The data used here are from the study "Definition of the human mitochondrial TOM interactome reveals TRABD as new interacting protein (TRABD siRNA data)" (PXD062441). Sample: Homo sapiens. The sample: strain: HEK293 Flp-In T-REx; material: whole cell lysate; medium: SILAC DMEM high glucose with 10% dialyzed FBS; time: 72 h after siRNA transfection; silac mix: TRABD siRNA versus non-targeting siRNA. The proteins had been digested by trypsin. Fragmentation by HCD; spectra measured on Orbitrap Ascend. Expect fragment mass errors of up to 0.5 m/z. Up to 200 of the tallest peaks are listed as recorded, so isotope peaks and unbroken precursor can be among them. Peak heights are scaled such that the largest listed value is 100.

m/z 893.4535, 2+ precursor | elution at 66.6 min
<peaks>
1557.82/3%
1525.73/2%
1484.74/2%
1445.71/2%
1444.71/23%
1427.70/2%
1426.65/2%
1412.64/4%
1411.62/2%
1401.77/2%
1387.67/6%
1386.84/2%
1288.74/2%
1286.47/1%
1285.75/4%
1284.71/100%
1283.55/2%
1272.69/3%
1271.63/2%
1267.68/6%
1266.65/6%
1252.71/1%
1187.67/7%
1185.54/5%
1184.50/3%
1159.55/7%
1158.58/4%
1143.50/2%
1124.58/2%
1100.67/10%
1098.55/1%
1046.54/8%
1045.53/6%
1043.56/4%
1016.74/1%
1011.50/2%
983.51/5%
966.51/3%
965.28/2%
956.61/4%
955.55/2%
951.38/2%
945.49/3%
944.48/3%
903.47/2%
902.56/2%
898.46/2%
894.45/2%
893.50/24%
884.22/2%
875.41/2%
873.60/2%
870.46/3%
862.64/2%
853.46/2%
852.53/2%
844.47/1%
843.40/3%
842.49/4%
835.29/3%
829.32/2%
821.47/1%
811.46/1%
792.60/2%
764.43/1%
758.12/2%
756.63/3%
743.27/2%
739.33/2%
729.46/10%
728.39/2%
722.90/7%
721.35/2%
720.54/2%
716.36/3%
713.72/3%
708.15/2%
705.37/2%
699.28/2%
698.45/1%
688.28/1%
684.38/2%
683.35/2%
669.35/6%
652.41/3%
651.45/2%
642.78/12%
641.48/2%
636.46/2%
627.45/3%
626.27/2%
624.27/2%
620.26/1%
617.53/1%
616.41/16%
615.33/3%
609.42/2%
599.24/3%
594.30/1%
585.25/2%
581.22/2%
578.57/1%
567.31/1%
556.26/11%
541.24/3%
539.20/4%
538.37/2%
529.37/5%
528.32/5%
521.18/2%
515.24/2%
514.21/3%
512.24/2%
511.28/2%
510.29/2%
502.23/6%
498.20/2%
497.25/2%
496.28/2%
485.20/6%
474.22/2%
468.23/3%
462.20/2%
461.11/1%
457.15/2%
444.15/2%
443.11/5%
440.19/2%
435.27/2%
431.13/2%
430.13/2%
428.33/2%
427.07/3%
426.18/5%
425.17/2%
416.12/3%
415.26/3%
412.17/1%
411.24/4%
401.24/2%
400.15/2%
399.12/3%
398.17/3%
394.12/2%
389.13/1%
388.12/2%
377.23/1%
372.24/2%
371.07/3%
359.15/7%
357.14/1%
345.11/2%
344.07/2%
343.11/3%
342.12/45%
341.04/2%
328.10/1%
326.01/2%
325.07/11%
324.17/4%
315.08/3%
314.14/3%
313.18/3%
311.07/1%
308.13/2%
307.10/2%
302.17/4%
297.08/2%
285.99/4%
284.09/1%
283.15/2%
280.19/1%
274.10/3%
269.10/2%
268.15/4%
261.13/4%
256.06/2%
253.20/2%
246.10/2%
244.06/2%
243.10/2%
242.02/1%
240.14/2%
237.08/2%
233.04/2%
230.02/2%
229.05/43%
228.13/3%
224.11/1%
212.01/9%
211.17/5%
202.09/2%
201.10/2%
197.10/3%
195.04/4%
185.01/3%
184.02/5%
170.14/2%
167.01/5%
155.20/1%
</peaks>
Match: NNLC[Carbamidomethyl]PSGSNIISNLFK[Label:13C(6)15N(2)]
Chance of being right: 99%
Explained intensity: 47%; Bonds covered: 13 of 15; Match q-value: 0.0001; Precursor neutral mass: 1784.892 Da; Residues whose order the peaks leave open: F15-K16
Matched peaks: 302.17 y2 +FK[Label:13C(6)15N(2)], 415.26 y3 +L, 529.37 y4 +N, 616.41 y5 +S, 729.46 y6 +I, 842.49 y7 +I, 956.61 y8 +N, 1043.56 y9 +S, 1100.67 y10 +G, 1187.67 y11 +S, 1284.71 y12 +P, 642.78 y12²⁺, 1444.71 y13 +C[Carbamidomethyl], 1557.82 y14 +L, 229.05 b2 +NN, 342.12 b3 +L, 502.23 b4 +C[Carbamidomethyl], 599.24 b5 +P, 944.48 b9, 1484.74 b14, 511.28 y4-H2O, 1267.68 y12-NH3, 211.17 b2-H2O, 212.01 b2-NH3, 324.17 b3-H2O, 325.07 b3-NH3, 485.20 b4-NH3, 581.22 b5-H2O, 669.35 b6-NH3, 201.10 a2, 314.14 a3, 617.53 y5 iso1, 843.40 y7 iso1, 1285.75 y12 iso1, 1445.71 y13 iso1